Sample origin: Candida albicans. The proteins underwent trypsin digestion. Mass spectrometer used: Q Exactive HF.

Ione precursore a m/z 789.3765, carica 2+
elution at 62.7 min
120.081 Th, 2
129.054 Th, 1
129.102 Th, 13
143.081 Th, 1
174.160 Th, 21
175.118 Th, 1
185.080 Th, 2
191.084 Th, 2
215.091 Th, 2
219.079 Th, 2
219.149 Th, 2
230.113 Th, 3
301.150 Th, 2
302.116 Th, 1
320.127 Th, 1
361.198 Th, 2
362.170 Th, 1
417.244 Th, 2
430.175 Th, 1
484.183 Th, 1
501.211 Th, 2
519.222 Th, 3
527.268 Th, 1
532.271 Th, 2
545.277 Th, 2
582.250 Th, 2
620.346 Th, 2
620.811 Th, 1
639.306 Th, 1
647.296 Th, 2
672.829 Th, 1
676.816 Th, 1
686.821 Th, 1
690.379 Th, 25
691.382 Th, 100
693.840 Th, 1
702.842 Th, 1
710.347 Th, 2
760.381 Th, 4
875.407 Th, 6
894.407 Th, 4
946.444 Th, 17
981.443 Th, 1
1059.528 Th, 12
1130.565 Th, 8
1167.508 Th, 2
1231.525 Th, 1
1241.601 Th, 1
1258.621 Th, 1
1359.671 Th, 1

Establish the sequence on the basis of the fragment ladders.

For precursor m/z 789.3765 and charge 2+: neutral mass 1576.738 Da.

The y series is read from the C-terminus and starts from water plus a proton (19.018):
y1 175.118: +156.100 = R
y3 417.244: +242.126 = maybe E + L/I, or K + N; order not shown
y4 532.271: +115.027 = D
y5 647.296: +115.025 = D
y6 760.381: +113.085 = L/I
y7 875.407: +115.026 = D
y8 946.444: +71.037 = A
y9 1059.528: +113.084 = L/I
y10 1130.565: +71.037 = A
y11 1258.621: +128.056 = Q
y12 1359.671: +101.050 = T
Subtracting the last y ion from MH+: 218.07 = maybe A + M(+15.99), or M + S; order not shown

Start at 1.007 (a proton) and follow the b series from the N-terminus:
b2 219.079: +218.072 = maybe A + M(+15.99), or M + S; order not shown
b3 320.127: +101.048 = T
b5 519.222: +199.095 = maybe A + Q; order not shown

These singly charged ions give only part of the sequence: [218.072 Da]TQALADLDD[242.126 Da]R. Mass does not tell L from I, so L stands for either.

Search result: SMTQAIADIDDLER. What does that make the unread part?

- SM: calculated 218.073, observed 218.072
- LE: calculated 242.127, observed 242.126
Calculated mass 1576.740 Da; observed 1576.738 Da.

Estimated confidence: firm
Peak assignments: 175.118 [y1+]; 417.244 [y3+]; 532.271 [y4+]; 647.296 [y5+]; 760.381 [y6+]; 875.407 [y7+]; 946.444 [y8+]; 1059.528 [y9+]; 1130.565 [y10+]; 1258.621 [y11+]; 1359.671 [y12+]; 219.079 [b2+]; 320.127 [b3+]; 519.222 [b5+]; 1241.601 [y11-NH3+]; 620.811 [y11-H2O++]; 302.116 [b3-H2O+]; 430.175 [b4-H2O+]; 501.211 [b5-H2O+]; 191.084 [a2+]; 301.150 [int(TQA)]